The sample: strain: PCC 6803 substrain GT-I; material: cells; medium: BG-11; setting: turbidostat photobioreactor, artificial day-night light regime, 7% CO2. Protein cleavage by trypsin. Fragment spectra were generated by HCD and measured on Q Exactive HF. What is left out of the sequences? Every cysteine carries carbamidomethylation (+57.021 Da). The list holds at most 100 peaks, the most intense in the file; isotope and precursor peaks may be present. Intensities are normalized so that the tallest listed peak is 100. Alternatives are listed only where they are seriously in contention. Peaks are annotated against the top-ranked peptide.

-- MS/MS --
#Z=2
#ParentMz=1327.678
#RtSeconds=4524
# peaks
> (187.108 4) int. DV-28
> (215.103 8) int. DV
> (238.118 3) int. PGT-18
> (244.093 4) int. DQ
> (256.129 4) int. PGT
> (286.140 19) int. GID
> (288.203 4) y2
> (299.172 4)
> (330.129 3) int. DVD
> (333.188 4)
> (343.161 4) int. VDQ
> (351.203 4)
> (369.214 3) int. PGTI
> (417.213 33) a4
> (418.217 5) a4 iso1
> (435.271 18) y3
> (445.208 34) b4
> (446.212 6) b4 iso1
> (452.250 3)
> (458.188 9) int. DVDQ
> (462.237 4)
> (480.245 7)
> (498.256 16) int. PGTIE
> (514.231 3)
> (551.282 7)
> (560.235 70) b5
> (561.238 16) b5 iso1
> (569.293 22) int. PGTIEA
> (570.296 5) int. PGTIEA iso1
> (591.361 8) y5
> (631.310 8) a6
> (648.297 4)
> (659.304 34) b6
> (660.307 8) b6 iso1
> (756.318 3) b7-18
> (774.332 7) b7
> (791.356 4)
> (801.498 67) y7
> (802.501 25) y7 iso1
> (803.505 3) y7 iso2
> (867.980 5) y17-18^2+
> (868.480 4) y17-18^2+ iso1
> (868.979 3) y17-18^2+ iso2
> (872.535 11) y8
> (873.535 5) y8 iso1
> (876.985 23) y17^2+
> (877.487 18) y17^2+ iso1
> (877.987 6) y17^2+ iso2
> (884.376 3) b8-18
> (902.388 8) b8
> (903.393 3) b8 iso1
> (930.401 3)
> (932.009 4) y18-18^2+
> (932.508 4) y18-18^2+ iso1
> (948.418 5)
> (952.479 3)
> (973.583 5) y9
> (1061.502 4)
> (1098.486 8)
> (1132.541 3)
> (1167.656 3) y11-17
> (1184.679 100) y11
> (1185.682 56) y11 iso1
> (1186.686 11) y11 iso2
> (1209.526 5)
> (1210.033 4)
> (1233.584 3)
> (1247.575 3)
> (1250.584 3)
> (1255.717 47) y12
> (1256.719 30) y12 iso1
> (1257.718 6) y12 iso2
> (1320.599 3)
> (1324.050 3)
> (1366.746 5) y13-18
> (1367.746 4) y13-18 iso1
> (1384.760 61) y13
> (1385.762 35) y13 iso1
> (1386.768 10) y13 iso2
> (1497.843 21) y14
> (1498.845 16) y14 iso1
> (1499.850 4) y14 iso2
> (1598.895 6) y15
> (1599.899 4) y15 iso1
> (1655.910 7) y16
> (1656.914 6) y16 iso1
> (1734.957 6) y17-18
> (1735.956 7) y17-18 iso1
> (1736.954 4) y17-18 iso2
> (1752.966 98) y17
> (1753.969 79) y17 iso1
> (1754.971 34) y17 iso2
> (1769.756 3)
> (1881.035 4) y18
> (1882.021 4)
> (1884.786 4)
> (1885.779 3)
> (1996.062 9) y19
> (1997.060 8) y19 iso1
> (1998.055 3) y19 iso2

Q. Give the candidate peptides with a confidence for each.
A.
1. [Gln->pyro-Glu]-QYGIDVDQPGTIEAPNTAPLGVFLR, probability 0.99